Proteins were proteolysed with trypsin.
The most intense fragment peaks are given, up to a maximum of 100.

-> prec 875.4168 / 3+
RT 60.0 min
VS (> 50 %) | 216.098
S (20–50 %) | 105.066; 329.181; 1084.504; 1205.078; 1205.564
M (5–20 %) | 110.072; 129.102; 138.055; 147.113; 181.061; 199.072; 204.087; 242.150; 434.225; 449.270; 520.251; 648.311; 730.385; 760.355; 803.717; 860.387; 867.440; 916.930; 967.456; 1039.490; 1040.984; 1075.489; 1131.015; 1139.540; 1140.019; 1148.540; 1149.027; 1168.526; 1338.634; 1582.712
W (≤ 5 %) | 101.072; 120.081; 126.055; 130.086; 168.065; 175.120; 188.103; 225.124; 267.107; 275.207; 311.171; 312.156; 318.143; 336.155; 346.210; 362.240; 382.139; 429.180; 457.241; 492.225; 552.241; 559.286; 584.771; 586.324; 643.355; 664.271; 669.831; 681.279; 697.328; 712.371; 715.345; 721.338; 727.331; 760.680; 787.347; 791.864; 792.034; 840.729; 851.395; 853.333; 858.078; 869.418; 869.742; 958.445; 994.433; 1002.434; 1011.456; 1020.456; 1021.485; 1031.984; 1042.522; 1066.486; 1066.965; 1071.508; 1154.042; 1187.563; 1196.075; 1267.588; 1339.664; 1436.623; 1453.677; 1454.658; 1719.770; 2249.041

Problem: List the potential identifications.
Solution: SQLQSFTIHEDAVEGDHSGHSSKK
Match confidence: very strong, 99%

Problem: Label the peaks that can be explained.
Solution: immonium Q = 101.072 | immonium H = 110.072 | immonium F = 120.081 | y1-H2O = 129.102 | y1-NH3 = 130.086 | y1 = 147.113 | a2 = 188.103 | b2-NH3 = 199.072 | b2 = 216.098 | internal QL = 242.150 | internal HE = 267.107 | y2 = 275.207 | b3-H2O = 311.171 | b3-NH3 = 312.156 | internal SFT-H2O = 318.143 | b3 = 329.181 | internal SFT = 336.155 | y3 = 362.240 | internal HED = 382.139 | y8^2+ = 434.225 | y4 = 449.270 | b4 = 457.241 | y10^2+ = 520.251 | y11^2+ = 584.771 | y5 = 586.324 | y6 = 643.355 | y13^2+ = 669.831 | y7-H2O = 712.371 | y14^2+ = 727.331 | y7 = 730.385 | y15^2+ = 791.864 | y22^3+ = 803.717 | y16-H2O^2+ = 851.395 | y16^2+ = 860.387 | y8 = 867.440 | prec-H2O^3+ = 869.418 | prec-NH3^3+ = 869.742 | y17^2+ = 916.930 | y18-H2O^2+ = 958.445 | y18^2+ = 967.456 | b19-NH3^2+ = 1011.456 | y10-H2O = 1021.485 | y19-H2O^2+ = 1031.984 | y10 = 1039.490 | y19^2+ = 1040.984 | b9 = 1042.522 | y20-H2O^2+ = 1075.489 | y20^2+ = 1084.504 | y21-H2O^2+ = 1139.540 | y21-NH3^2+ = 1140.019 | y21^2+ = 1148.540 | y11 = 1168.526 | y22-H2O^2+ = 1196.075 | y22^2+ = 1205.078 | y12 = 1267.588 | y13 = 1338.634 | y14-NH3 = 1436.623 | y14 = 1453.677 | y15 = 1582.712 | y16 = 1719.770